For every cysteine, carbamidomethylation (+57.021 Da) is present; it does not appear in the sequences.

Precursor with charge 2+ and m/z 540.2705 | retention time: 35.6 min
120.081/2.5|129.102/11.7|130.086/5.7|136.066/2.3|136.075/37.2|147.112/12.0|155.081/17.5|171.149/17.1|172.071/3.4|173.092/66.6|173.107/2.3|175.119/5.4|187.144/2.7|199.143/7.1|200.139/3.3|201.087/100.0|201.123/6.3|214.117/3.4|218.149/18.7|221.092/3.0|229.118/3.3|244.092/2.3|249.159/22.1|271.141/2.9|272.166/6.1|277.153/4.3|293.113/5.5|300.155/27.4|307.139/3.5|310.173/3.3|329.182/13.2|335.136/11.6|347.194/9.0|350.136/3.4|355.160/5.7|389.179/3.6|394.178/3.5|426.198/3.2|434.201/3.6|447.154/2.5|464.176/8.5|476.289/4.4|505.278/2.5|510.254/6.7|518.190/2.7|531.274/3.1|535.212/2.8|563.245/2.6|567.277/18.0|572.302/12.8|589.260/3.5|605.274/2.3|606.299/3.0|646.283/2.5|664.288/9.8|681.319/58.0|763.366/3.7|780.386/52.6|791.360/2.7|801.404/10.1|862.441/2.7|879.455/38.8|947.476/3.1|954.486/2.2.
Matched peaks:
y(1) +K 147.112
y(2) +A 218.149
y(3) +E 347.194
y(4) +Y 510.254
y(5) +G 567.277
y(6) +N 681.319
y(7) +V 780.386
y(8) +V 879.455
b(2) +AE 201.087
b(3) +V 300.155
y(1)-H2O 129.102
y(1)-NH3 130.086
y(2)-H2O 200.139
y(2)-NH3 201.123
y(3)-H2O 329.182
y(6)-NH3 664.288
y(7)-NH3 763.366
a(2) 173.092
VV-CO internal 171.149
NG internal 172.071
VV internal 199.143
VN internal 214.117
GY internal 221.092
EV internal 229.118
VNG internal 271.141
YE internal 293.113
NGY internal 335.136
GYE internal 350.136
VNGY internal 434.201
NGYE internal 464.176
imm(Y) 136.075
Peptide: AEVVNGYEAK
Match probability: 99%
Mods: none
Monoisotopic mass: 1078.5295 Da
Matched intensity: 79%
Cleavages seen: 8 of 9

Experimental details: Material from Homo sapiens was analysed. Experimental condition: strain: HEK 293 Jump In T-REx; material: cells; genotype: overexpression of strep-HA-tagged SLC15A3; treatment: doxycycline induction; dose: 1 µg/mL doxycycline; time: 24 h induction; medium: high-glucose DMEM with 10% FBS; extract: StrepTactin affinity purification. The protease here was trypsin. Fragmentation by HCD; spectra measured on Q Exactive.